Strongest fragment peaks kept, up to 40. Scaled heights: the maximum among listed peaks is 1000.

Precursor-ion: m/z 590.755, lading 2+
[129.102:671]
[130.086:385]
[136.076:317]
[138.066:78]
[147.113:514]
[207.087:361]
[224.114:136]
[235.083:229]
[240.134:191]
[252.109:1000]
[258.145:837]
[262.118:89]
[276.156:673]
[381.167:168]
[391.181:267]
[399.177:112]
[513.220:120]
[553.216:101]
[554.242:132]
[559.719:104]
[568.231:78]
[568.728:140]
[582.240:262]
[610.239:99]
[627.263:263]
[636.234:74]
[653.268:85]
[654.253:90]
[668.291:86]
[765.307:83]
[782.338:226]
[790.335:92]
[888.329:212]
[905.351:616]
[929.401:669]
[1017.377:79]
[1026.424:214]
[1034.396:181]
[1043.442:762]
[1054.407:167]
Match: HNFNNYDEK, 0.99
Modified residues: none
Elemental formula: C51H69N15O18
Monoisotopic mass: 1179.4945 Da
Matched intensity: 86%
Cleavages seen: 8 of 8
Organism: Ramazzottius varieornatus
Residues whose order the peaks leave open: none
Matched peaks: y1-H2O 129.102, y1-NH3 130.086, Y immonium 136.076, y1 147.113, a2 224.114, b2-NH3 235.083, b2 252.109, y2-H2O 258.145, internal NF 262.118, y2 276.156, b3-H2O 381.167, y3 391.181, b3 399.177, b4 513.220, y4 554.242, parent-NH3++ 582.240, b5-NH3 610.239, b5 627.263, y5 668.291, y6-NH3 765.307, y6 782.338, b7-NH3 888.329, b7 905.351, y7 929.401, b8-NH3 1017.377, y8-NH3 1026.424, b8 1034.396, y8 1043.442

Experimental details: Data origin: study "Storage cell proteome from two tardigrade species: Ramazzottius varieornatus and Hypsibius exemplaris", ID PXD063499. Species listed for the study: Ramazzottius varieornatus and Hypsibius exemplaris. Sample conditions: material: storage cells; treatment: starved 48 h. Digestion of the proteins employed trypsin. Spectra were recorded on Orbitrap Exploris 480 using HCD fragmentation.